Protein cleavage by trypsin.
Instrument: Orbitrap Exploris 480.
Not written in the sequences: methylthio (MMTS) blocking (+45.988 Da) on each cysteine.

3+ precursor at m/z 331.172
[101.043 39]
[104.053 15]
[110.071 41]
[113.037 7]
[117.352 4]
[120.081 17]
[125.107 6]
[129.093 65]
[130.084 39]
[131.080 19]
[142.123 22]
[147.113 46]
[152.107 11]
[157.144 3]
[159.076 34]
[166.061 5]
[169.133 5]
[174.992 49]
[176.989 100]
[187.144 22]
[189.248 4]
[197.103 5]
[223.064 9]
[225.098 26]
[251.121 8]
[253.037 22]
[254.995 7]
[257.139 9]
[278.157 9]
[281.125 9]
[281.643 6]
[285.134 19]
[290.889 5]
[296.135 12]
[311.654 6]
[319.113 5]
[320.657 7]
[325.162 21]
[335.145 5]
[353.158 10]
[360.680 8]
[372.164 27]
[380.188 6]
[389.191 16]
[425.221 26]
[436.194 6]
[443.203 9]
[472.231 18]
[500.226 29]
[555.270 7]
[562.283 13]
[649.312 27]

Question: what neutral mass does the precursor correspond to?
990.494 Da. Working: subtract the proton mass 1.00728 from the m/z, then multiply by 3.

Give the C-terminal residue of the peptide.
Lysine, symbol K.

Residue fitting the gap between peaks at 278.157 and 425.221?
For a gap of 147.064, the match is phenylalanine (F), with residue mass 147.068.

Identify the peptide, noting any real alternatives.
LTGASHFMK (prob. 99%)

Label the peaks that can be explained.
[(147.113, "y1"), (110.071, "Imm-H"), (130.084, "y1-NH3"), (649.312, "y5"), (425.221, "y3"), (187.144, "a2"), (325.162, "y5 2+"), (120.081, "Imm-F"), (389.191, "y7 2+"), (104.053, "Imm-M"), (562.283, "y4"), (296.135, "internal ASH"), (353.158, "internal GASH"), (278.157, "y2"), (443.203, "internal ASHF"), (360.680, "y6 2+"), (281.643, "y4 2+"), (380.188, "y7-H2O 2+")]

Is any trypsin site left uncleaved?
Zero missed sites.

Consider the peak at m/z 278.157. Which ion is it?
m/z 278.157 = y2; the last 2 residues (MK), charge 1+.

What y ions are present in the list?
y1, y2, y3, y4, y5, y6 and y7.

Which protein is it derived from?
Acyl carrier protein (EOD39_1643, A0A662Z1H7, Acipenser ruthenus), residues 98 to 106; it is shared, with other genes numbering 1.